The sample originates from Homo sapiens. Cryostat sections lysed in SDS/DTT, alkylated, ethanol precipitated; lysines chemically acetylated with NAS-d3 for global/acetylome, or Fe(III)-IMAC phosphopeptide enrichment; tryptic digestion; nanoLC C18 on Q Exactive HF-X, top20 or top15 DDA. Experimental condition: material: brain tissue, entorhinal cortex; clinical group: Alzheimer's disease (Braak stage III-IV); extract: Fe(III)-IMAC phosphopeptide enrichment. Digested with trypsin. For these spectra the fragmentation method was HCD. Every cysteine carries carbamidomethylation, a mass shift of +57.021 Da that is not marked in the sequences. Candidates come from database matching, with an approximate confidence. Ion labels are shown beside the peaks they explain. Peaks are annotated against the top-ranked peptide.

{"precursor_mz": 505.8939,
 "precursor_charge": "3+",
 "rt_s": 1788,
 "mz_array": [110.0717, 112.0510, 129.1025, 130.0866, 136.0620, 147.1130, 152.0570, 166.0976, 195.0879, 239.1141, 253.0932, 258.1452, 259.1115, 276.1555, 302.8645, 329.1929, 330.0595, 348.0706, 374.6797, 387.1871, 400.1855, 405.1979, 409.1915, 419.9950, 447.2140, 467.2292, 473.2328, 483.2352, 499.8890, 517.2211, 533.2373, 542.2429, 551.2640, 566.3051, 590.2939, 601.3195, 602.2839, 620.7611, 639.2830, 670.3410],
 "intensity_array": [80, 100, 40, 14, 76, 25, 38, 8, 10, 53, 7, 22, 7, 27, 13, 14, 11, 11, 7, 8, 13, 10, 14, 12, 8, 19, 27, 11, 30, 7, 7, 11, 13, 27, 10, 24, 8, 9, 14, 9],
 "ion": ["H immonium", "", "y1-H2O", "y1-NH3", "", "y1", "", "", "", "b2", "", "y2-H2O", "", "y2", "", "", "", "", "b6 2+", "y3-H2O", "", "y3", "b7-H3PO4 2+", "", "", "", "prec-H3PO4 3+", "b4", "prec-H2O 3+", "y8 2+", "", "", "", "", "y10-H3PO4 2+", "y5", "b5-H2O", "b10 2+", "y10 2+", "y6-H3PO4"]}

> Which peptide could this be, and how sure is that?
HTPFHQS[Phospho]PVEEK
Match confidence: 99%

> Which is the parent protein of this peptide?
Microtubule-associated protein 1A (MAP1A, P78559), residues 1007 to 1018.

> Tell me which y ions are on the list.
y1, y2, y3, y5, y8 and y10.

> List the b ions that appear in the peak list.
b2, b4, b6 and b10.

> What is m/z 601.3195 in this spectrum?
The ion y5 accounts for m/z 601.3195: the last 5 residues (PVEEK), charge 1+.